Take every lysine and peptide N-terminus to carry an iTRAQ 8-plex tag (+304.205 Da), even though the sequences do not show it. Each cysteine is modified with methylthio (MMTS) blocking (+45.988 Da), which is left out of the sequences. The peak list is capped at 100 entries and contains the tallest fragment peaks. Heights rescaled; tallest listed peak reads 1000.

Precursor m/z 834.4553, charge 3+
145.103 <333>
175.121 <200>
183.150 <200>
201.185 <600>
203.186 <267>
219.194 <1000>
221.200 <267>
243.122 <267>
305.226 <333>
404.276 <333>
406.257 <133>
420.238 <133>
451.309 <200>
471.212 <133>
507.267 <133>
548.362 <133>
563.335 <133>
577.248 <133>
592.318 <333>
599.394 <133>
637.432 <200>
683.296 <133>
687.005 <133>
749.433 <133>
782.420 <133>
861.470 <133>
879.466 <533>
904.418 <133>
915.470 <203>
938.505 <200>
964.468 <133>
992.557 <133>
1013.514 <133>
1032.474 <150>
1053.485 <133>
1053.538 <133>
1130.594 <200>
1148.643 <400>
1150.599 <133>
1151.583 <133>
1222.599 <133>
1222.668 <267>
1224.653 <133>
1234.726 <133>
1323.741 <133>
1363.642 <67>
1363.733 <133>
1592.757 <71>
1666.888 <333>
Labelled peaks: 451.309 y1, 915.470 y5, 1222.668 y8, 861.470 y13++, 406.257 b1, 592.318 b3, 879.466 b6, 992.557 b7
Sequences that fit:
* TGESTVLSSIPLPSDDFK (probable)
PTMs: only the fixed ones; Theoretical neutral mass: 2500.3522 Da; Precursor error: -3.3 ppm; Intensity explained: 19%; Bonds covered: 8 of 17; Protein match: Palmdelphin (PALMD, Q9NP74); Location: 186-203; Residues whose order the peaks leave open: G2-E3, S4-T5, S8-I10, P11-P13, S14-F17

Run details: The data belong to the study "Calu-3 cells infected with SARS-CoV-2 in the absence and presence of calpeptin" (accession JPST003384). This sample is of Homo sapiens origin. Sample details: strain: Calu-3; material: cells. Protease for the digest: trypsin. Note that the instrument was TripleTOF 5600.